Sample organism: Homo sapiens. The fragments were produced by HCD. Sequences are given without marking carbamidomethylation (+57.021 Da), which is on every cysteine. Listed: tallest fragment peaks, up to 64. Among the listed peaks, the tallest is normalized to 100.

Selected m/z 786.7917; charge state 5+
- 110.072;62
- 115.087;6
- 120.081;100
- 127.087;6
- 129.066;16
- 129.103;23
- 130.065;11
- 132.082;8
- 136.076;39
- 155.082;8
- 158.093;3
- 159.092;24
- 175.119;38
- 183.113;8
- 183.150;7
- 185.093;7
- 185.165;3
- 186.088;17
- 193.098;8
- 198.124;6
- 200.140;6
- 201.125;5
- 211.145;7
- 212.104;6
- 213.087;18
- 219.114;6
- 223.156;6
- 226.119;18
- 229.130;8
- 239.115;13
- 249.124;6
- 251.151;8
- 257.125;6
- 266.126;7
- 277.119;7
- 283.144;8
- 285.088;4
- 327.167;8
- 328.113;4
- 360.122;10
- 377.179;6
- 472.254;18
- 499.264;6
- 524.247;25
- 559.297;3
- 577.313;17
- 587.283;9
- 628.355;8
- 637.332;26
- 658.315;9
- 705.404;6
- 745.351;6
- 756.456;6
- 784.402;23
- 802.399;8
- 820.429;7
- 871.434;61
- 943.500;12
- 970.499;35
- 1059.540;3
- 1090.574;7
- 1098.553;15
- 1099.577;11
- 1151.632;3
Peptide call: PQTHLKDPDM[Oxidation]VWDFWSLRPESLHQVSFLFSDR
Chance of being right: 0.90
Mods: oxidation on M10; Molecular formula: C180H261N47O51S; Monoisotopic mass: 3928.8995 Da; Explained intensity: 64%; Order not fixed by the main ion series: P1-Q2, H4-L5, P8-H23, S30-D31
Fragment matches:
  110.072 imm(H)
  120.081 imm(F)
  158.093 y(1)-17
  159.092 imm(W)
  175.119 y(1)
  183.113 internal SL-18
  185.093 internal DP-28
  198.124 a(2)
  201.125 internal SL
  213.087 internal DP
  223.156 internal HL-28
  226.119 b(2)
  239.115 internal TH
  251.151 internal HL
  266.126 internal HQ
  327.167 b(3)
  328.113 internal DPD
  360.122 internal PDM[Oxidation]
  377.179 y(3)
  524.247 y(4)
  559.297 b(5)-18
  577.313 b(5)
  637.332 y(5)
  705.404 b(6)
  784.402 y(6)
  820.429 b(7)
  871.434 y(7)
  970.499 y(8)
  1098.553 y(9)